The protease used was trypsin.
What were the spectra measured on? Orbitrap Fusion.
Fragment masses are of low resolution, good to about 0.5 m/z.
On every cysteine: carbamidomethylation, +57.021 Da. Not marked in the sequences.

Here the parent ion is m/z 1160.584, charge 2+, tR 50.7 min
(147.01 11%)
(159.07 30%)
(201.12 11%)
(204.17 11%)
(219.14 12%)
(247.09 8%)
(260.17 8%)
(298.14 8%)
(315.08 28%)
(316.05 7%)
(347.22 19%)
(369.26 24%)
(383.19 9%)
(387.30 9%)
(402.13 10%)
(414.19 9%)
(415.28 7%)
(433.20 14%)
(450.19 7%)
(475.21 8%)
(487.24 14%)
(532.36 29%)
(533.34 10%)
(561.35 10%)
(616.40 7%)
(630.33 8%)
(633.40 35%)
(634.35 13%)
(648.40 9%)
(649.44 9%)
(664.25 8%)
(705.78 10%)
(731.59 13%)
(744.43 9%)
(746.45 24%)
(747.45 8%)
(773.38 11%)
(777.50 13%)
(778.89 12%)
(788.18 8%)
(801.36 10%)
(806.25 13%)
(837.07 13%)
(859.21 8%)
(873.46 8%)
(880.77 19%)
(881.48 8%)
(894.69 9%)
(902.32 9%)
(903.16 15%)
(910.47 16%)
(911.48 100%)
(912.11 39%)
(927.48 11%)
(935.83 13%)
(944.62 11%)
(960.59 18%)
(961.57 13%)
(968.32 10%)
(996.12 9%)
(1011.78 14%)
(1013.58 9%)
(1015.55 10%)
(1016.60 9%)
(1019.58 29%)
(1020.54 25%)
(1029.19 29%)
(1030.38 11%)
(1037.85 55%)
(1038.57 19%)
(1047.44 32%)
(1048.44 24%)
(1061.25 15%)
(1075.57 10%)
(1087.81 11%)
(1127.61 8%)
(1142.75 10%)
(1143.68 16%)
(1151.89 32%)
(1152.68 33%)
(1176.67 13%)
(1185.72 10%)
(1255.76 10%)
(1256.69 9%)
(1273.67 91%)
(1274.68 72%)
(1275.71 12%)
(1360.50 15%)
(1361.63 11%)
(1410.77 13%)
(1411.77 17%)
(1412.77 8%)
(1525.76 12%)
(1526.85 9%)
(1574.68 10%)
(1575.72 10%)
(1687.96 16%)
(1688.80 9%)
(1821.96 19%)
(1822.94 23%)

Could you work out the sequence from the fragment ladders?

Precursor at m/z 1160.584 and 2+, hence neutral mass 2319.153 Da.

y series read C-terminus first; origin at water plus a proton (19.018):
y1 147.01: +127.99 = K/Q
y2 260.17: +113.16 = L/I
y3 347.22: +87.05 = S
y4 475.21: +127.99 = K/Q
y5 532.36: +57.15 = G
y6 633.40: +101.04 = T
y7 746.45: +113.05 = L/I
y9 960.59: +214.14 = tentatively D + V, or L/I + T, order unknown
y10 1075.57: +114.98 = D
y11 1176.67: +101.10 = T
y12 1273.67: +97.00 = P
y13 1410.77: +137.10 = H
y14 1525.76: +114.99 = D
Taking the last y ion from MH+ leaves 794.40 = an unread stretch

b ladder, starting at 1.007 for a proton, read from the N-terminus:
b2 247.09: +246.08 = tentatively D + M, or F + V, or M(+15.99) + V, order unknown
b3 433.20: +186.11 = W
b4 561.35: +128.15 = K/Q
b5 648.40: +87.05 = S
b7 910.47: +262.07 = tentatively D + F, or D + M(+15.99), or M + M, or V + Y, order unknown
b8 1047.44: +136.97 = H
b 1360.50: +313.06 = an unread stretch
b 1574.68: +214.18 = tentatively D + V, or L/I + T, order unknown
b 1687.96: +113.28 = L/I

b 648.40 plus y 1525.76 differs from the neutral mass plus two protons by 147.01 = F

The steps fix <246.08>W(K/Q)SFDHPTD<214.18>LTG(K/Q)SL(K/Q), where a mass stands for residues that they leave open. Read L as L or I.

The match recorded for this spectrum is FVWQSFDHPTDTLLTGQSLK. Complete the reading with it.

246.08: FV, 246.137 by calculation
214.18: TL, 214.132 by calculation
Total: 2319.154 Da calculated, 2319.153 Da from the precursor.

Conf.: confident, 99%
Peaks accounted for: y1 +K = 147.01; y2 +L = 260.17; y3 +S = 347.22; y4 +Q = 475.21; y5 +G = 532.36; y6 +T = 633.40; y7 +L = 746.45; y9 +TL = 960.59; y10 +D = 1075.57; y11 +T = 1176.67; y12 +P = 1273.67; y13 +H = 1410.77; y14 +D = 1525.76; y15++ +F = 837.07; y17++ +QS = 944.62; y18++ +W = 1037.85; b2 +FV = 247.09; b3 +W = 433.20; b4 +Q = 561.35; b5 +S = 648.40; b7 +FD = 910.47; b8 +H = 1047.44; b11 +PTD = 1360.50; b13 +TL = 1574.68; b14 +L = 1687.96; y6-NH3 = 616.40; b5-H2O = 630.33; a2 = 219.14; p-H2O++ = 1151.89; immonium W = 159.07; y6 isotope = 634.35; y7 isotope = 747.45; y9 isotope = 961.57; b8 isotope = 1048.44; y12 isotope = 1274.68; b11 isotope = 1361.63; y14 isotope = 1526.85; b13 isotope = 1575.72; b14 isotope = 1688.80